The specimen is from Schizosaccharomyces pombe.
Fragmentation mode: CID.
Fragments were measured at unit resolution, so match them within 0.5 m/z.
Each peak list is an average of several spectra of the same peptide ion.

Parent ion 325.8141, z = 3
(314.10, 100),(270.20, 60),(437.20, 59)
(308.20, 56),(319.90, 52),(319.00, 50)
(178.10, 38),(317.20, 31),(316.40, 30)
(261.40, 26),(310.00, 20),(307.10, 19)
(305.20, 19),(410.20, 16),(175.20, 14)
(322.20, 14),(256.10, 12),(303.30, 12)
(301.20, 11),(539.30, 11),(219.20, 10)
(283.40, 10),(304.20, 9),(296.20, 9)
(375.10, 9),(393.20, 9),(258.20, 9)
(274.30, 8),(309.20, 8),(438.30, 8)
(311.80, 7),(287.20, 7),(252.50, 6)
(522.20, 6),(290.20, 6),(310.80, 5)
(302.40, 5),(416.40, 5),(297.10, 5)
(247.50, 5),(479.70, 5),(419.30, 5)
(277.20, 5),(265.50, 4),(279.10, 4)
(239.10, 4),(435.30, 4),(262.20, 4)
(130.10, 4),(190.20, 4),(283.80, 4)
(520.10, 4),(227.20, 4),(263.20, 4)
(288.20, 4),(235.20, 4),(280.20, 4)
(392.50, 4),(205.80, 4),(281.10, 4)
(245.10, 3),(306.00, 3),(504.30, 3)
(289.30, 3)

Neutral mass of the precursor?
974.420 Da, obtained as 3 × (m/z − 1.00728).

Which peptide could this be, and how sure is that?
1) THGNEDFR: 99%

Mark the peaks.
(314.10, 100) [?],(270.20, 60) [b5++],(437.20, 59) [y3]
(308.20, 56) [?],(319.90, 52) [p-H2O+++],(319.00, 50) [?]
(178.10, 38) [?],(317.20, 31) [?],(316.40, 30) [?]
(261.40, 26) [?],(310.00, 20) [?],(307.10, 19) [?]
(305.20, 19) [y2-NH3],(410.20, 16) [b4],(175.20, 14) [y1]
(322.20, 14) [y2],(256.10, 12) [?],(303.30, 12) [?]
(301.20, 11) [?],(539.30, 11) [b5],(219.20, 10) [y3++]
(283.40, 10) [?],(304.20, 9) [?],(296.20, 9) [b3]
(375.10, 9) [?],(393.20, 9) [?],(258.20, 9) [?]
(274.30, 8) [?],(309.20, 8) [?],(438.30, 8) [y3 M+1]
(311.80, 7) [?],(287.20, 7) [?],(252.50, 6) [?]
(522.20, 6) [?],(290.20, 6) [?],(310.80, 5) [?]
(302.40, 5) [?],(416.40, 5) [?],(297.10, 5) [?]
(247.50, 5) [?],(479.70, 5) [?],(419.30, 5) [?]
(277.20, 5) [?],(265.50, 4) [?],(279.10, 4) [?]
(239.10, 4) [b2],(435.30, 4) [?],(262.20, 4) [?]
(130.10, 4) [?],(190.20, 4) [?],(283.80, 4) [?]
(520.10, 4) [?],(227.20, 4) [?],(263.20, 4) [?]
(288.20, 4) [?],(235.20, 4) [?],(280.20, 4) [?]
(392.50, 4) [?],(205.80, 4) [?],(281.10, 4) [?]
(245.10, 3) [?],(306.00, 3) [?],(504.30, 3) [?]
(289.30, 3) [?]

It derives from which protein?
Ribonucleoside-diphosphate reductase large chain (cdc22, P36602), residues 317 to 324.

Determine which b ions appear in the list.
b2, b3, b4 and b5.